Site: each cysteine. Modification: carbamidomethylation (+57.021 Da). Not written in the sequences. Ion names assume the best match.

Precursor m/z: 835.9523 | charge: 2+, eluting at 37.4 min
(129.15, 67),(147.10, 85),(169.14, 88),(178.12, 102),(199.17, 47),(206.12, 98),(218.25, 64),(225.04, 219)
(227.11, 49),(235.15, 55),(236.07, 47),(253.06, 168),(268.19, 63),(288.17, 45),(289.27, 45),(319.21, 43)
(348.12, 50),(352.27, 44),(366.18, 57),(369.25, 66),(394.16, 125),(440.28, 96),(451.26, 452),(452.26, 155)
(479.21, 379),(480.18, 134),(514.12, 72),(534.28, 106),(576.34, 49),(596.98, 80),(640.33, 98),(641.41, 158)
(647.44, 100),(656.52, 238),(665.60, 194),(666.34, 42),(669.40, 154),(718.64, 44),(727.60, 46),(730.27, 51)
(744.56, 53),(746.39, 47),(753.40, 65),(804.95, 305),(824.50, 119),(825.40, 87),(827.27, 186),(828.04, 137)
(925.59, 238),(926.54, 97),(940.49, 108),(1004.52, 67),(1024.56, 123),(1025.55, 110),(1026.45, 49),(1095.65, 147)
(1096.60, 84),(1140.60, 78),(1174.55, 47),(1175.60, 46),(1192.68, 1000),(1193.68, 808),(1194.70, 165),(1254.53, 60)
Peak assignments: 369.25 (y3); 440.28 (y4); 640.33 (y6); 753.40 (y7); 824.50 (y8); 925.59 (y9); 1024.56 (y10); 1095.65 (y11); 1192.68 (y12); 596.98 (y12++); 665.60 (y13++); 227.11 (b2); 479.21 (b4); 576.34 (b5); 647.44 (b6); 746.39 (b7); 352.27 (y3-NH3); 656.52 (y13-H2O++); 199.17 (a2); 827.27 (parent-H2O++); 480.18 (b4 M+1); 926.54 (y9 M+1); 1096.60 (y11 M+1); 1193.68 (y12 M+1)
Assignment: LLDHPAVTAIAEAHGR
Probability: 99%
PTMs: none | Monoisotopic mass: 1669.8900 Da | Precursor error: +0.0 ppm | Matched intensity: 53% | Bond coverage: 11 of 15 | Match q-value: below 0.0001 | Precursor neutral mass: 1669.890 Da | Residues whose order the peaks leave open: A11-E12, H14-R16

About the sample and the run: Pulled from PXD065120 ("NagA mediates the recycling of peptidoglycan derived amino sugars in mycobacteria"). The sample was taken from Mycolicibacterium smegmatis. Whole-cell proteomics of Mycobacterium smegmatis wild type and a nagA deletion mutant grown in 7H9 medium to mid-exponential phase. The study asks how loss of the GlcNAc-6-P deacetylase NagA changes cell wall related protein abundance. Conditions of this sample: material: whole cells; medium: Middlebrook 7H9; time: mid-exponential phase (OD600 0.8); genotype: nagA deletion mutant. Protein cleavage by trypsin. Instrument: Orbitrap Fusion. Fragments were measured at unit resolution, so match them within 0.5 m/z.